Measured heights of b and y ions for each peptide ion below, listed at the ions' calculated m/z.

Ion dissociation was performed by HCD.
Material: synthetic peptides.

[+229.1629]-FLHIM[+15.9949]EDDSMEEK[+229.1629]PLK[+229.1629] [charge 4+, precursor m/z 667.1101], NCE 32
[293.710 4] y_3²⁺
[314.194 78] b_3²⁺
[370.736 28] b_4²⁺
[376.276 17] y_1
[377.239 10] b_1
[444.254 32] b_5²⁺
[472.339 24] y_4²⁺
[489.360 4] y_2
[490.323 54] b_2
[508.775 10] b_6²⁺
[536.860 26] y_5²⁺
[566.289 13] b_7²⁺
[586.413 57] y_3
[601.381 31] y_6²⁺
[623.802 15] b_8²⁺
[627.382 100] b_3
[642.658 2] y_12³⁺
[666.902 68] y_7²⁺
[680.353 4] y_13³⁺
[694.009 10] b_13³⁺
[710.418 50] y_8²⁺
[726.039 4] y_14³⁺
[726.360 3] b_14³⁺
[740.466 15] b_4
[767.931 39] y_9²⁺
[797.360 4] b_11²⁺
[825.445 44] y_10²⁺
[861.881 2] b_12²⁺
[889.966 59] y_11²⁺
[943.670 2] y_4
[963.484 23] y_12²⁺
[1020.026 3] y_13²⁺
[1040.510 1] b_13²⁺
[1246.598 1] b_8

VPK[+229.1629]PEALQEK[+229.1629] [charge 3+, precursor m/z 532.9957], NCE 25
[197.128 5] b_2
[277.697 11] b_3²⁺
[317.192 14] y_3²⁺
[326.223 3] b_4²⁺
[373.734 11] y_4²⁺
[376.276 53] y_1
[390.744 16] b_5²⁺
[409.253 2] y_5²⁺
[426.263 43] b_6²⁺
[482.805 49] b_7²⁺
[505.318 82] y_2
[522.300 100] y_7²⁺
[546.834 41] b_8²⁺
[554.386 63] b_3
[611.356 13] b_9²⁺
[633.377 85] y_3
[700.929 27] y_8²⁺
[746.461 33] y_4
[749.456 13] y_9²⁺
[780.482 7] b_5
[817.498 18] y_5
[851.519 12] b_6
[946.541 4] y_6
[964.603 12] b_7
[1043.593 9] y_7

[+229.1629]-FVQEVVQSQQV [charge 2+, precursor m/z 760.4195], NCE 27
[246.145 40] y_2
[374.203 9] y_3
[377.239 3] b_1
[461.235 13] y_4
[476.307 7] b_2
[589.294 12] y_5
[604.366 12] b_3
[688.362 6] y_6
[733.408 42] b_4
[832.477 93] b_5
[931.545 100] b_6
[1059.604 65] b_7
[1146.636 21] b_8
[1274.694 20] b_9

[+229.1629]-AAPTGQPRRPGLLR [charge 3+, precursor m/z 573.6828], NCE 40
[175.119 100] y_1
[288.203 5] y_2
[301.207 39] b_1
[356.235 4] y_6²⁺
[372.244 62] b_2
[469.297 4] b_3
[482.812 4] y_8²⁺
[504.793 9] b_8²⁺
[555.361 54] y_5
[570.345 20] b_4
[582.844 7] b_9²⁺
[625.876 3] y_11²⁺
[627.366 22] b_5
[659.881 3] b_11²⁺
[674.402 11] y_12²⁺
[709.921 8] y_13²⁺
[711.462 5] y_6
[716.423 9] b_12²⁺
[755.425 26] b_6
[772.965 57] b_13²⁺
[1008.579 4] b_8

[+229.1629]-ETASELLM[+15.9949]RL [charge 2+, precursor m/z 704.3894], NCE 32
[288.203 16] y_2
[359.213 94] b_1
[435.238 3] y_3
[460.260 26] b_2
[531.298 38] b_3
[548.323 10] y_4
[618.330 20] b_4
[638.842 72] b_9²⁺
[661.407 33] y_5
[747.372 100] b_5
[860.456 82] b_6
[877.481 10] y_7
[948.518 8] y_8
[973.540 47] b_7
[1049.566 21] y_9
[1120.576 7] b_8

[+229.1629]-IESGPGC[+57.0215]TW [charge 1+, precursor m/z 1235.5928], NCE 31
[306.145 3] y_2
[343.254 52] b_1
[466.175 4] y_3
[472.297 100] b_2
[523.197 1] y_4
[559.329 68] b_3
[616.350 91] b_4
[620.250 36] y_5
[677.271 17] y_6
[713.403 9] b_5
[764.303 8] y_7
[770.425 32] b_6
[893.346 6] y_8
[930.455 62] b_7
[1031.503 39] b_8

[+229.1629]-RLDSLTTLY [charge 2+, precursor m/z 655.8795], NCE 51
[182.081 39] y_1
[295.165 6] y_2
[351.211 89] b_4²⁺
[386.271 67] b_1
[407.753 17] b_5²⁺
[499.355 22] b_2
[614.382 100] b_3
[701.414 33] b_4
[814.498 11] b_5